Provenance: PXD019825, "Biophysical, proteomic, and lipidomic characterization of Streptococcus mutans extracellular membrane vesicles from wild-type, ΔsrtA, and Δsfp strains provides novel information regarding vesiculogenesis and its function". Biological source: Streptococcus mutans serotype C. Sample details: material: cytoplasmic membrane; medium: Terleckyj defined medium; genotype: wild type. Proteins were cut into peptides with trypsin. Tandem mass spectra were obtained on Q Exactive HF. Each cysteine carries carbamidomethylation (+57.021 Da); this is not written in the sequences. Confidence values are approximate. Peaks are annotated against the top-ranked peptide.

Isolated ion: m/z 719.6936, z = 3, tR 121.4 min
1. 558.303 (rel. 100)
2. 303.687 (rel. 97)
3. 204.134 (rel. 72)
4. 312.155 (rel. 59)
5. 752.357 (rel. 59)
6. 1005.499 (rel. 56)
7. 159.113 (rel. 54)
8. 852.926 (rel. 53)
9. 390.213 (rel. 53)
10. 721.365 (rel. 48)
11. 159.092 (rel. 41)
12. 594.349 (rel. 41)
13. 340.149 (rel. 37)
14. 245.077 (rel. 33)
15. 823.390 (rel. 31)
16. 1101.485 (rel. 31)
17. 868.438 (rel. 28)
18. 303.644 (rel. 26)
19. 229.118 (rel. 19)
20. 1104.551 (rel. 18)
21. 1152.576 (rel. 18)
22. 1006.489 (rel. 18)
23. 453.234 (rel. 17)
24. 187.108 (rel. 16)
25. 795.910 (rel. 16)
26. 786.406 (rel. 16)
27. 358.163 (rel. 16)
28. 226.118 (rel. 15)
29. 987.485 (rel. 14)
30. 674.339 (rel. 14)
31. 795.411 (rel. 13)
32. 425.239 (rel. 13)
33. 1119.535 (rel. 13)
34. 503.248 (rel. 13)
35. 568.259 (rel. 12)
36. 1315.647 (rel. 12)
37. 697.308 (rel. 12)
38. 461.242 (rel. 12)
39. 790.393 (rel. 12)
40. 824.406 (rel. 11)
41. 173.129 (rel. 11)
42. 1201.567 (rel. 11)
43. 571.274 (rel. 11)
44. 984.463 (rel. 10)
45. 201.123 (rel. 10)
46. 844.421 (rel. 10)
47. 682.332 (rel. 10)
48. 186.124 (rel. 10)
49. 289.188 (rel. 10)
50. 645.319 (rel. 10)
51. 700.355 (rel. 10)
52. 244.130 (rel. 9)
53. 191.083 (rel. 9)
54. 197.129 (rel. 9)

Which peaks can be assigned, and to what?
immonium W = 159.09, y2-H2O = 186.12, y2-NH3 = 187.11, internal-DI-CO = 201.12, y2 = 204.13, internal-DI = 229.12, internal-DK = 244.13, internal-DE = 245.08, a3 = 312.16, b3 = 340.15, internal-LDE = 358.16, y3 = 390.21, a4 = 425.24, b4 = 453.23, y4 = 461.24, y8(2+) = 503.25, y5 = 558.30, b5 = 568.26, b11(2+) = 645.32, y11(2+) = 674.34, b6 = 697.31, y6 = 721.37, y13-H2O(2+) = 786.41, y13(2+) = 795.41, y13(2+) 13C = 795.91, y14-NH3(2+) = 844.42, y14(2+) = 852.93, y7 = 868.44, y8 = 1005.50, y9 = 1104.55, b10 = 1152.58

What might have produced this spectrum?
(-17.03)-QDILDEIDKVHFYPAWGK
Conf.: almost certain
Next best: none
Probably mixed in: SVDSSIQIQVDYAGSFGDAAK/3 at m/z 720.02, with y3 = 289.19, y8 = 752.36, y9 = 823.39, y11 = 1101.49